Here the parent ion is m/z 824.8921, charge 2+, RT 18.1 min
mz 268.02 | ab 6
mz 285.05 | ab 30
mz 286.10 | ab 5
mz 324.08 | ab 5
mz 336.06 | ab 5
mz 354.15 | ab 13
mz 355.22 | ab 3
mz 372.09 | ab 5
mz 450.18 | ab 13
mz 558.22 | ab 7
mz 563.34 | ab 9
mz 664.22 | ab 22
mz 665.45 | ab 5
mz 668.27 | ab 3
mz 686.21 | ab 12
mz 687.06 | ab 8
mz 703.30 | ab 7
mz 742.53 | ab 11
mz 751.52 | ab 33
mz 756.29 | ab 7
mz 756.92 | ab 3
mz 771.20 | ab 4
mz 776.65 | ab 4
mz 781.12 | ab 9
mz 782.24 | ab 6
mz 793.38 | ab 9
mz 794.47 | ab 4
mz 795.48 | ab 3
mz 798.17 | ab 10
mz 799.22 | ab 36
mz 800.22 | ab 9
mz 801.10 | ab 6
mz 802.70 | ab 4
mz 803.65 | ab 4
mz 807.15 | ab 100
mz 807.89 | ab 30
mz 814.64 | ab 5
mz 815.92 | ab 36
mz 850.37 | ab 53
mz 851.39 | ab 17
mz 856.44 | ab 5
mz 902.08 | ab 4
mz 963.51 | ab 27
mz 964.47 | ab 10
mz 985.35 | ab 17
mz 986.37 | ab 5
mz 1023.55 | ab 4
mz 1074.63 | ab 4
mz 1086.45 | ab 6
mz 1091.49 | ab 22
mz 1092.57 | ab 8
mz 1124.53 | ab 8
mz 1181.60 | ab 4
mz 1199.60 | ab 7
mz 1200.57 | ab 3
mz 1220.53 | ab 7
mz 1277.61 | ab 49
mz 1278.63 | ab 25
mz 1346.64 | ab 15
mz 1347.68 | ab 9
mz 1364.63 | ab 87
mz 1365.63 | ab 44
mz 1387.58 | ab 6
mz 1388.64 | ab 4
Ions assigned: 268.02 (b2-17); 285.05 (b2); 354.15 (b3-18); 355.22 (b3-18 iso1); 372.09 (b3); 450.18 (y4); 558.22 (b5); 563.34 (y5); 664.22 (y6); 668.27 (b6-18); 686.21 (b6); 742.53 (y14-18^2); 751.52 (y14^2); 793.38 (y7); 794.47 (y7 iso1); 799.22 (b7); 800.22 (b7 iso1); 815.92 (precursor-18^2); 850.37 (y8); 851.39 (y8 iso1); 856.44 (b8); 963.51 (y9); 964.47 (y9 iso1); 985.35 (b9); 986.37 (b9 iso1); 1086.45 (b10); 1091.49 (y10); 1092.57 (y10 iso1); 1181.60 (b11-18); 1199.60 (b11); 1200.57 (b11 iso1); 1220.53 (y11); 1277.61 (y12); 1278.63 (y12 iso1); 1346.64 (y13-18); 1347.68 (y13-18 iso1); 1364.63 (y13); 1365.63 (y13 iso1); 1387.58 (b13); 1388.64 (b13 iso1)
What it could be:
1. FHSGEQLGETLGMSR: confident, 99%
Modifications: none
Molecular formula: C69H109N21O24S
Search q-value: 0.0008
Species: Escherichia coli
Termini: one end was not made by the enzyme
Residues the ladder does not order: G12-M13, S14-R15

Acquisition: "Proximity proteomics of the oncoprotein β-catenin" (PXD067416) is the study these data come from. The sample under study is from Homo sapiens. Recorded for this sample: strain: HEK293T; material: cells, streptavidin pull-down of biotinylated proteins; treatment: biotin; dose: 50 µM biotin; time: 18 h biotin labelling; medium: DMEM with 10% fetal bovine serum. The digesting enzyme was trypsin. The measurements used LTQ Orbitrap Velos as the mass spectrometer and CID for fragmentation. Low-resolution MS/MS; allow 0.5 m/z on fragment masses.